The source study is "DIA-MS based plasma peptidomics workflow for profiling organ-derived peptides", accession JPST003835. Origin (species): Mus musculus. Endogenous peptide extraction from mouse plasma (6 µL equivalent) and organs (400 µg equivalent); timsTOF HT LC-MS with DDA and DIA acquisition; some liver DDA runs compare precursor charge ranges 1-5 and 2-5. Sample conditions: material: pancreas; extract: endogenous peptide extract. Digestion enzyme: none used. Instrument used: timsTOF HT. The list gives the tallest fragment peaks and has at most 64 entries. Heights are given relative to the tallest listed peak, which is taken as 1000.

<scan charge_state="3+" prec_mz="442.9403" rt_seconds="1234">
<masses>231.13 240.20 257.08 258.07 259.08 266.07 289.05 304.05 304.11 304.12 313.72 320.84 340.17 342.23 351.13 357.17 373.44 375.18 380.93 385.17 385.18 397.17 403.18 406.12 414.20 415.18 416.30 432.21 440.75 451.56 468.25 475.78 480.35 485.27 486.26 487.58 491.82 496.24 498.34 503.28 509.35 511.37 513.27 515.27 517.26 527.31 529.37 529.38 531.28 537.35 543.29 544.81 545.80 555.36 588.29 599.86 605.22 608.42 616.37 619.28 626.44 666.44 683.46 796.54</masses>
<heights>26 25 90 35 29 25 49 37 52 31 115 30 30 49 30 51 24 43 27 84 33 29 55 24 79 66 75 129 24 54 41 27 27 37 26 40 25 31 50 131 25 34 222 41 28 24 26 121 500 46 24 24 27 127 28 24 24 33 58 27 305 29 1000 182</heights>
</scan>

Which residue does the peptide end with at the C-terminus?
The residue is lysine (K).

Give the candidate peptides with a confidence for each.
KTDSVIGPIRLK
ID confidence: firm
Runners-up: nothing close

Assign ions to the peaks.
304.11 is int TDS | 313.72 is y5++ | 342.23 is y6++ | 403.18 is int TDSV | 414.20 is b4-H2O | 415.18 is b4-NH3 | 416.30 is y3 | 432.21 is b4 | 491.82 is y9++ | 503.28 is a5 | 511.37 is y4-H2O | 513.27 is b5-H2O | 529.38 is y4 | 531.28 is b5 | 599.86 is y11++ | 626.44 is y5 | 666.44 is y6-NH3 | 683.46 is y6 | 796.54 is y7

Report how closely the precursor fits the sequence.
The calculated value is m/z 442.9416, and the resulting error is -3.0 ppm.

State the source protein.
CUB and zona pellucida-like domain-containing protein 1 (Cuzd1, P70412), residues 530 to 541.

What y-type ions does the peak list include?
y3, y4, y5, y6, y7, y9 and y11.

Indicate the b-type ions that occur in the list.
b4 and b5.